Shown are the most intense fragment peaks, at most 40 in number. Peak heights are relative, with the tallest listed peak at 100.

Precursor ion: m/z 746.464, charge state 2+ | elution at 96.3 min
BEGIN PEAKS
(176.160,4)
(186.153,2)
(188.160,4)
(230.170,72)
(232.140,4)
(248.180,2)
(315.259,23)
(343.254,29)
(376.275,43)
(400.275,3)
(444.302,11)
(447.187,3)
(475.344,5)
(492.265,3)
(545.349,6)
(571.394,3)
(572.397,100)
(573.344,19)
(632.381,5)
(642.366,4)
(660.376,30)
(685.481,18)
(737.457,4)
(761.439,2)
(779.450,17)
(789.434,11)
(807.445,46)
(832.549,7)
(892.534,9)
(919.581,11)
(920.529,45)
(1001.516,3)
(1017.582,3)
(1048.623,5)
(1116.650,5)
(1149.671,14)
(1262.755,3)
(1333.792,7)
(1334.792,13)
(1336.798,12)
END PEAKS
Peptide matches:
1) [TMT6plex]-ITESFLPVK[TMT6plex] | 0.99
Modified residues: a TMT 6/10/11-plex tag on the N-terminus and a TMT 6/10/11-plex tag on K9
Share of listed intensity explained: 89%
Backbone bonds with an ion: 8 of 8
Precursor neutral mass: 1490.913 Da
Stretches of unproven order: none
Fragment matches:
BEGIN PEAKS
(176.160,4) "?"
(186.153,2) "?"
(188.160,4) "?"
(230.170,72) "cleaved tag"
(232.140,4) "?"
(248.180,2) "?"
(315.259,23) "a1"
(343.254,29) "b1"
(376.275,43) "y1"
(400.275,3) "?"
(444.302,11) "b2"
(447.187,3) "?"
(475.344,5) "y2"
(492.265,3) "?"
(545.349,6) "a3"
(571.394,3) "?"
(572.397,100) "y3"
(573.344,19) "b3"
(632.381,5) "a4"
(642.366,4) "b4-H2O"
(660.376,30) "b4"
(685.481,18) "y4"
(737.457,4) "precursor-H2O^2"
(761.439,2) "?"
(779.450,17) "a5"
(789.434,11) "b5-H2O"
(807.445,46) "b5"
(832.549,7) "y5"
(892.534,9) "a6"
(919.581,11) "y6"
(920.529,45) "b6"
(1001.516,3) "?"
(1017.582,3) "b7"
(1048.623,5) "y7"
(1116.650,5) "b8"
(1149.671,14) "y8"
(1262.755,3) "?"
(1333.792,7) "?"
(1334.792,13) "?"
(1336.798,12) "?"
END PEAKS

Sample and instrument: This one is from Drosophila melanogaster. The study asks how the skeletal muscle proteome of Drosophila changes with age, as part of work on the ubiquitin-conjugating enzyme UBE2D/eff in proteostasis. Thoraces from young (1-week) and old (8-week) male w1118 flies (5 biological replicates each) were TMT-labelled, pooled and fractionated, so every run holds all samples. Sample details: run type: fraction series; strain: w1118; material: thorax (skeletal muscle), male; mixed conditions: age 1 week and 8 weeks; fraction: 6. enzyme=trypsin. For these measurements the instrument was Orbitrap Fusion and fragmentation was done by HCD.